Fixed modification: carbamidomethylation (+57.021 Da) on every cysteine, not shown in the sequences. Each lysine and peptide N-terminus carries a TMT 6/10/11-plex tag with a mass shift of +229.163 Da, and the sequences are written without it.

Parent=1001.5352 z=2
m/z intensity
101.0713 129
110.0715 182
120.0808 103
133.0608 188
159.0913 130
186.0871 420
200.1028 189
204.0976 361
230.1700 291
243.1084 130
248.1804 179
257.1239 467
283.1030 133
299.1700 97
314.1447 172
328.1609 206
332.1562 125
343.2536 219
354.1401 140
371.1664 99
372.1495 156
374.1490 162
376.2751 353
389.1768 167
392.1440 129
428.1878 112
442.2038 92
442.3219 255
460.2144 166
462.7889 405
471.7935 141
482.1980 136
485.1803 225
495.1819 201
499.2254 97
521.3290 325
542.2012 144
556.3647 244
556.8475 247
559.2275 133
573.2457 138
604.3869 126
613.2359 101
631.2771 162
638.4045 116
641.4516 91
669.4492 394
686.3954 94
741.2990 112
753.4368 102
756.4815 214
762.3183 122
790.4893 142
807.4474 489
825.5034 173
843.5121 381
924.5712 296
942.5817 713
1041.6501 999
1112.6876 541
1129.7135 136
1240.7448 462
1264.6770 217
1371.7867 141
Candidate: IVNISSVVAQMGNAGQAN (99%)
Chemical formula: C81[13C]4H145N24[15N]O28S; Explained intensity: 62%; Bonds covered: 16 of 17; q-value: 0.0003; Observed mass: 2001.056 Da
Annotated peaks: 101.0713 (Imm-Q) | 133.0608 (y1) | 186.0871 (y2-H2O) | 200.1028 (internal-AQ) | 204.0976 (y2) | 230.1700 (cleaved tag) | 243.1084 (internal-GNA) | 257.1239 (internal-AGQ) | 299.1700 (internal-VAQ) | 314.1447 (y3-H2O) | 328.1609 (internal-AGQA) | 332.1562 (y3) | 343.2536 (b1) | 371.1664 (y4-H2O) | 372.1495 (y4-NH3) | 374.1490 (internal-MGNA) | 389.1768 (y4) | 442.3219 (b2) | 460.2144 (y5) | 556.3647 (b3) | 631.2771 (y7) | 641.4516 (a4) | 669.4492 (b4) | 756.4815 (b5) | 762.3183 (y8) | 825.5034 (b6-H2O) | 843.5121 (b6) | 924.5712 (b7-H2O) | 942.5817 (b7) | 1041.6501 (b8) | 1112.6876 (b9) | 1240.7448 (b10) | 1371.7867 (b11)

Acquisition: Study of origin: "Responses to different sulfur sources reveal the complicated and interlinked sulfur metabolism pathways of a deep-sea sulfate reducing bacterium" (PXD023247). In terms of species, the sample is from Oceanidesulfovibrio marinus. Sample conditions: run type: fraction series; strain: CS1; material: cells. The proteins underwent trypsin digestion. Peptides were fragmented with HCD and the spectra were recorded on Q Exactive Plus.